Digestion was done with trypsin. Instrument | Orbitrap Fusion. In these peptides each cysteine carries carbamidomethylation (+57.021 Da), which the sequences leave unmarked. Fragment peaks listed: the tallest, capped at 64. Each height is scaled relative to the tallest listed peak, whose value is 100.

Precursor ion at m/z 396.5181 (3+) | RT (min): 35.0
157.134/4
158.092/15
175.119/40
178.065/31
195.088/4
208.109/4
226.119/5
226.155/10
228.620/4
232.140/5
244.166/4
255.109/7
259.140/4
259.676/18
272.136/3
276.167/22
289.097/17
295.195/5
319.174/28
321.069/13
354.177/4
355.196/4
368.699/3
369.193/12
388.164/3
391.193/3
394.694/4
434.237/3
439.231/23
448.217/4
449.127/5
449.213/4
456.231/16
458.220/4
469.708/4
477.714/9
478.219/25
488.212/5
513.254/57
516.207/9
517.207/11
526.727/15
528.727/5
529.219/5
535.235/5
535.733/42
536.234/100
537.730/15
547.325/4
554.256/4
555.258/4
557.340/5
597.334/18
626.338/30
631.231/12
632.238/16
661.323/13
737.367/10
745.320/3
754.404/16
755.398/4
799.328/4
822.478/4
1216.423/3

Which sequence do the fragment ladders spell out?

For the precursor at m/z 396.5181 in charge state 3+, the neutral mass is 1186.532 Da.

We read the y series from the C-terminus, starting from water plus a proton (19.018):
y1 175.119: +156.101 = R
y2 232.140: +57.021 = G
y3 319.174: +87.034 = S
y4 456.231: +137.057 = H
y5 513.254: +57.023 = G
y6 626.338: +113.084 = L/I
Difference between MH+ and the last y ion: 561.20 = a gap, not read here

So far the sequence reads (561.20 Da)LGHSGR, with masses in place of the unread parts. L = Leu or Ile.

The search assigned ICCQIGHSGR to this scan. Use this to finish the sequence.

Gap 561.20 -> IC(cam)C(cam)Q (561.204)
Peptide mass: 1186.534 Da (calculated).

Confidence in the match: 0.99
Assigned peaks: 175.119 (y1); 232.140 (y2); 319.174 (y3); 456.231 (y4); 228.620 (y4++); 513.254 (y5); 626.338 (y6); 537.730 (y9++); 158.092 (y1-NH3); 737.367 (y7-NH3); 368.699 (y7-H2O++); 369.193 (y7-NH3++); 528.727 (y9-H2O++); 529.219 (y9-NH3++); 469.708 (b8-H2O++); 449.127 (internal-CCQ)